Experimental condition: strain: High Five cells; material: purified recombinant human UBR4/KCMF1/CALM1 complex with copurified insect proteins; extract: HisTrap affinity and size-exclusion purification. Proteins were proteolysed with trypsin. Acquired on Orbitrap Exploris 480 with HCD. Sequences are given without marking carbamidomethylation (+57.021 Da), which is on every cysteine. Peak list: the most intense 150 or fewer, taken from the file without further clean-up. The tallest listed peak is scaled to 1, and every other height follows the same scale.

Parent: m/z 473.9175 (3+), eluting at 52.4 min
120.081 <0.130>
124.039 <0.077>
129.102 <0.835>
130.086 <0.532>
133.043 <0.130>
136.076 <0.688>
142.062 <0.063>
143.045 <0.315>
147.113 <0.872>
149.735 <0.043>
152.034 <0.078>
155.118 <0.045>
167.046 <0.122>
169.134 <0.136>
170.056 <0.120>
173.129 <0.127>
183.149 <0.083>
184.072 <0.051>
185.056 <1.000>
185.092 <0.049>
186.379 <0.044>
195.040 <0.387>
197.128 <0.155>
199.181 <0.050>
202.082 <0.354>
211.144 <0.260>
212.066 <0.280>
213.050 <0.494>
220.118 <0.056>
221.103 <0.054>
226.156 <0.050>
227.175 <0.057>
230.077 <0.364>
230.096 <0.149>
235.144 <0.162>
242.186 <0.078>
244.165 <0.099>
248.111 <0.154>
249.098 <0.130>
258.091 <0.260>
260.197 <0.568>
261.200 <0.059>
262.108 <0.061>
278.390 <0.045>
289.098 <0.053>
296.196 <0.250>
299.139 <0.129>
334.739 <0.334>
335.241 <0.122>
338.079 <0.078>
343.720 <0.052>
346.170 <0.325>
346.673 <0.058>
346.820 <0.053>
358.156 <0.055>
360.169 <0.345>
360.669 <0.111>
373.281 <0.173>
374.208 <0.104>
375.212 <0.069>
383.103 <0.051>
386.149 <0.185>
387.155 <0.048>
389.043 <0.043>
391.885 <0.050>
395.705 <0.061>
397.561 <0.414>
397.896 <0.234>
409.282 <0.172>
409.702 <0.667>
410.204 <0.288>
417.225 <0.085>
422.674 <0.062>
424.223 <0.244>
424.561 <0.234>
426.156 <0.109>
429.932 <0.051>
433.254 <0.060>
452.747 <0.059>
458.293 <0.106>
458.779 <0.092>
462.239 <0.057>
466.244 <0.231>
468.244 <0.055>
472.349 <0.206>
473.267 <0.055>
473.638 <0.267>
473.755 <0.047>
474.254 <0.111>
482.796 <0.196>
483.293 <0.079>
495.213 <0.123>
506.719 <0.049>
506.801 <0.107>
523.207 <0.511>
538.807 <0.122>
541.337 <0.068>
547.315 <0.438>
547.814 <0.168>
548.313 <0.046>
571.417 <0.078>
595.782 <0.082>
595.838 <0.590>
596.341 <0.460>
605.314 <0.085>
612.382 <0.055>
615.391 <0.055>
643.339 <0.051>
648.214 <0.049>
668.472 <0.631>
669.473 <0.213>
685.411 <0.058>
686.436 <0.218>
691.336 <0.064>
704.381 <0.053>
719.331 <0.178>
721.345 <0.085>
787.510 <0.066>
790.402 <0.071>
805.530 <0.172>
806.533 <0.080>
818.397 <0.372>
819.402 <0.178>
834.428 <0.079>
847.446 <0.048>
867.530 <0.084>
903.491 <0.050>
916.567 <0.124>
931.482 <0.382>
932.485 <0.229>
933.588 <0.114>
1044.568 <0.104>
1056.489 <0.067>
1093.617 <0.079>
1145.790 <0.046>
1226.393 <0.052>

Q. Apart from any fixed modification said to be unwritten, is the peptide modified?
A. None to report.

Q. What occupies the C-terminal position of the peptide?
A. Lysine (K).

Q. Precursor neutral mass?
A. A neutral mass of 1418.731 Da follows from (m/z − 1.00728) × 3.

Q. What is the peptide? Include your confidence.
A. DNPCQHPVVILK
Confidence: 0.99

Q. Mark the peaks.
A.
* 147.113 = y1
* 260.197 = y2
* 373.281 = y3
* 571.417 = y5
* 668.472 = y6
* 334.739 = y6++
* 805.530 = y7
* 933.588 = y8
* 1093.617 = y9
* 547.315 = y9++
* 595.838 = y10++
* 397.561 = y10+++
* 230.077 = b2
* 129.102 = y1-H2O
* 130.086 = y1-NH3
* 242.186 = y2-H2O
* 916.567 = y8-NH3
* 458.779 = y8-NH3++
* 212.066 = b2-H2O
* 213.050 = b2-NH3
* 202.082 = a2
* 468.244 = precursor-NH3+++
* 296.196 = PVV internal
* 386.149 = PCQ internal
* 409.282 = PVVI internal
* 426.156 = CQH internal
* 433.254 = HPVV internal
* 523.207 = PCQH internal
* 719.331 = PCQHPV internal
* 133.043 = C(cam) immonium
* 261.200 = y2 isotope
* 335.241 = y6++ isotope
* 387.155 = PCQ internal isotope
* 397.896 = y10+++ isotope
* 547.814 = y9++ isotope
* 548.313 = y9++ 2nd isotope
* 596.341 = y10++ isotope
* 669.473 = y6 isotope
* 806.533 = y7 isotope